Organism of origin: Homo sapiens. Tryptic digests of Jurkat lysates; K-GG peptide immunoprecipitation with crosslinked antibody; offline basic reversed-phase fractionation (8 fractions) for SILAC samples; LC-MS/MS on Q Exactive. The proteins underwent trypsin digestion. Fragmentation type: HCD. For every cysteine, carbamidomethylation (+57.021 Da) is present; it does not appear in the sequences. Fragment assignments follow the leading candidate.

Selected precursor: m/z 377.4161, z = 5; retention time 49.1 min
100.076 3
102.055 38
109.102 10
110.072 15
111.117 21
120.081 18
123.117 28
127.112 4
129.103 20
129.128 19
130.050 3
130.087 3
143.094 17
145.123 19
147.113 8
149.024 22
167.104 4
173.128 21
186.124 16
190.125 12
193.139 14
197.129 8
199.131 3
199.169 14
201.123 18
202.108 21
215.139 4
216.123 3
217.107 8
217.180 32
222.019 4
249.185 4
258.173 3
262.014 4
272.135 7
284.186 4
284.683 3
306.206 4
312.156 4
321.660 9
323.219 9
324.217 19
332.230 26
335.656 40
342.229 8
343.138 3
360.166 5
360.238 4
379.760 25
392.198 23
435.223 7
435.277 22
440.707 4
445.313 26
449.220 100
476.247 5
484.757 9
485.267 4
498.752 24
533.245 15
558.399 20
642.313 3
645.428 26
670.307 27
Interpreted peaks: 147.11 (y1+), 332.23 (y3+), 445.31 (y4+), 558.40 (y5+), 645.43 (y6+), 323.22 (y6++), 379.76 (y7++), 272.14 (b2+), 533.25 (b4+), 670.31 (b5+), 335.66 (b5++), 392.20 (b6++), 449.22 (b7++), 498.75 (b8++), 129.10 (y1-H2O+), 130.09 (y1-NH3+), 435.28 (y8-H2O++), 440.71 (b7-NH3++), 642.31 (a5+), 173.13 (int. LS-CO), 186.12 (int. GK), 201.12 (int. LS), 102.06 (immonium E), 110.07 (immonium H), 120.08 (immonium F)
What it could be:
* RDFNHINVELSLLGKK 99%
Elemental formula: C84H139N25O24
Calculated mass: 1882.0425 Da
Intensity explained: 60%
Protein match: Large ribosomal subunit protein uL6 (RPL9, P32969)
Organism: Homo sapiens
Order not fixed by the main ion series: R1-D2, F3-N4, G14-K15